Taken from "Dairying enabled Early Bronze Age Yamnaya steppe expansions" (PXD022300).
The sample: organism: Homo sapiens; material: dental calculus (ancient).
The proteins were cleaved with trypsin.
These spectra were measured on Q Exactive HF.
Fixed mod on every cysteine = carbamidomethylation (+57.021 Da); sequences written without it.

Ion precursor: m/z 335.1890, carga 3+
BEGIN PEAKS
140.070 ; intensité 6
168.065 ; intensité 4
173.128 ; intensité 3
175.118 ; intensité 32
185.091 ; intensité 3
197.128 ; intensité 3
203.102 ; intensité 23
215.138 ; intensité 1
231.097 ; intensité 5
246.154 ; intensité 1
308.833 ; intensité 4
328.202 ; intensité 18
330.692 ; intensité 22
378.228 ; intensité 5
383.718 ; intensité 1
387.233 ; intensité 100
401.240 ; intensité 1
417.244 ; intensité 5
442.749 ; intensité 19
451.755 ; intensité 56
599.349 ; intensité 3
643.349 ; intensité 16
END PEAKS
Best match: TEISRLQ[+0.9840]R [favoured, 65%] or TEITDLRR [outside chance, 35%]
Precursor neutral mass: 1002.545 Da
Annotated peaks (top candidate):
- 387.233: y(6) 2+
- 451.755: y(7) 2+
- 175.118: y(1)
- 203.102: a(2)
- 330.692: y(5) 2+
- 442.749: y(7)-H2O 2+
- 643.349: y(5)-NH3
- 231.097: b(2)
- 417.244: y(3)
- 378.228: y(6)-H2O 2+